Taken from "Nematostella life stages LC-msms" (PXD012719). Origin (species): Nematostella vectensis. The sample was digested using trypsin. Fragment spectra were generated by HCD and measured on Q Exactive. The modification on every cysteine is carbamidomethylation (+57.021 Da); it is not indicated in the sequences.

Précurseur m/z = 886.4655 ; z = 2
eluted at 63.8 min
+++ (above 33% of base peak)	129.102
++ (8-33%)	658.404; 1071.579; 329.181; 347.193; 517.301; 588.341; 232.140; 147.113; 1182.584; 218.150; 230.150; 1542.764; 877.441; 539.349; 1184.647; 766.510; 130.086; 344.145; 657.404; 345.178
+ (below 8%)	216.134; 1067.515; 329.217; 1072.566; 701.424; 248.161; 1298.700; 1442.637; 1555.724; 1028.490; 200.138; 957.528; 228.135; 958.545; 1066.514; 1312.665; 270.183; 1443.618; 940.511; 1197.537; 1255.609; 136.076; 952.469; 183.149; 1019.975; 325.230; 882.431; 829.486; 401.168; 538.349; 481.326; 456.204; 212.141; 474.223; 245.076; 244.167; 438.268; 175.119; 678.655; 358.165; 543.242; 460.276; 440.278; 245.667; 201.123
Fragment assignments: y1 +K at 147.113, y2 +A at 218.150, y3 +E at 347.193, y4 +I at 460.276, y5 +G at 517.301, y6 +A at 588.341, y7 +L at 701.424, y8 +Q at 829.486, y9 +Q at 957.528, y10 +N at 1071.579, y11 +L at 1184.647, y12 +N at 1298.700, y14 +DE at 1542.764, b2 +TK at 230.150, b3 +D at 345.178, b4 +E at 474.223, b11 at 1255.609, b12 +G at 1312.665, y1-H2O at 129.102, y1-NH3 at 130.086, y2-H2O at 200.138, y2-NH3 at 201.123, y3-H2O at 329.181, y9-NH3 at 940.511, b2-H2O at 212.141, b4-H2O at 456.204, precursor-H2O^2 at 877.441, internal NL at 228.135, internal DE at 245.076
Possible identities:
* TKDENLNQQLAGIEAK	99%
Modifications: none; Molecular formula: C74H126N22O28; Precursor mass error: +3.0 ppm; Bonds covered: 14 of 15; Organism: Nematostella vectensis